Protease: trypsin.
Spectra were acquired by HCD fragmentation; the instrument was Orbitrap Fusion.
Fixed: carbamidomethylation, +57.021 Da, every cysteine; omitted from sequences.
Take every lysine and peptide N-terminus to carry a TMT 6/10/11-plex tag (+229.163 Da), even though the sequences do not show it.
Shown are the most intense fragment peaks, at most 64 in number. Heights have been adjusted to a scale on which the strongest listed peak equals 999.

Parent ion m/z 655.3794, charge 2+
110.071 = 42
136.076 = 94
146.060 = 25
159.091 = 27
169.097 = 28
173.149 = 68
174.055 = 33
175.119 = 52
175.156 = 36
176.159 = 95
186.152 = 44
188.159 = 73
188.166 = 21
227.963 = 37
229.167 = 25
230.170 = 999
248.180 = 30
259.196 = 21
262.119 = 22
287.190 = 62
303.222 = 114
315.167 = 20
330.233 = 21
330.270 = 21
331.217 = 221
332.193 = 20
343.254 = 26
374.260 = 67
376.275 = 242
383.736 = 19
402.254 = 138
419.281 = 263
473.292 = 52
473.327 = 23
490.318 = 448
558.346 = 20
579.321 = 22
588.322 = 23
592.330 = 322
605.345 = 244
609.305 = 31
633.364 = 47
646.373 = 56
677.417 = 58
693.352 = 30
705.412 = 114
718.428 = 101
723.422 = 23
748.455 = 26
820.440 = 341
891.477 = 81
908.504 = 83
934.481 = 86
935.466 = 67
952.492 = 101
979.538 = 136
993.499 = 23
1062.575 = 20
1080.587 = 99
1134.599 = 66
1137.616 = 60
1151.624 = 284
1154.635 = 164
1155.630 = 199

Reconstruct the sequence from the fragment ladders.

The neutral mass calculated from the precursor m/z 655.3794 and charge 2+ is 1308.744 Da.

With water plus a proton (19.018) as the starting point, the y ladder from the C-terminus reads:
y1 376.275: +357.257 = K(+229.16)
y2 490.318: +114.043 = N
y3 605.345: +115.027 = D
y4 718.428: +113.083 = L/I
y5 908.504: +190.076 = W(+3.99)
y6 979.538: +71.034 = A
Last y ion to whole peptide (MH+): 330.21 = T with the terminal +229.16

b ladder, read from the N-terminal end, beginning with a proton (1.007):
b1 331.217: +330.210 = T with the terminal +229.16
b2 402.254: +71.037 = A
b3 592.330: +190.076 = W(+3.99)
b4 705.412: +113.082 = L/I
b5 820.440: +115.028 = D
b6 934.481: +114.041 = N
MH+ less water exceeds the last b ion by 357.26, corresponding to K(+229.16)

The matched peptide reads TAW[Trp->Kynurenin]LDNK and has a calculated mass of 1308.744 Da. The ladders do not distinguish L from I.

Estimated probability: 90%
Marked peaks: 376.275 [y1 +K] | 490.318 [y2 +N] | 605.345 [y3 +D] | 718.428 [y4 +L] | 908.504 [y5 +W[Trp->Kynurenin]] | 979.538 [y6 +A] | 331.217 [b1 +T] | 402.254 [b2 +A] | 592.330 [b3 +W[Trp->Kynurenin]] | 705.412 [b4 +L] | 820.440 [b5 +D] | 934.481 [b6 +N] | 473.292 [y2-NH3] | 588.322 [y3-NH3] | 891.477 [y5-NH3] | 303.222 [a1] | 374.260 [a2] | 677.417 [a4] | 646.373 [parent-H2O^2] | 262.119 [AW[Trp->Kynurenin] internal] | 159.091 [W immonium] | 230.170 [intact tag]